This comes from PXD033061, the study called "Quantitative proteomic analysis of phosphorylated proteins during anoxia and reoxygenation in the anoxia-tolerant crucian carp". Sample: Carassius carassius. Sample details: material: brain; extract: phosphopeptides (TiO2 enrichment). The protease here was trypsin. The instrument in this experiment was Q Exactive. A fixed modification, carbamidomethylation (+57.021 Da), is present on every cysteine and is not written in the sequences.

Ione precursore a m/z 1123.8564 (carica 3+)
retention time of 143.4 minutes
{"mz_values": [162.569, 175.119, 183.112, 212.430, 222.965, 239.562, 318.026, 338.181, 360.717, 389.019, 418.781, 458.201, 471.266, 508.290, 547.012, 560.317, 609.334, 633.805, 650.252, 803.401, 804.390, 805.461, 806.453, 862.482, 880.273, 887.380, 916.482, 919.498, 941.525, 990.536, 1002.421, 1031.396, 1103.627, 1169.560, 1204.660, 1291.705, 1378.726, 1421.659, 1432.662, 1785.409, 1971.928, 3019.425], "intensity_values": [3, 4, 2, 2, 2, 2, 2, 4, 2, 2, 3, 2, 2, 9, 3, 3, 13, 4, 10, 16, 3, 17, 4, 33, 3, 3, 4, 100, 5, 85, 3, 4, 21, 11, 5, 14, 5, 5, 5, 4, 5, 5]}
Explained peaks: y1 at 175.119, y5 at 560.317, y6++ at 338.181, y8 at 803.401, y9 at 916.482, y14 at 1421.659, b9 at 941.525, b9++ at 471.266
Peptide call: HGHLNIVGLVGSIDNDFCGTDMTIGADSALNR [0.60]; none of these [0.40]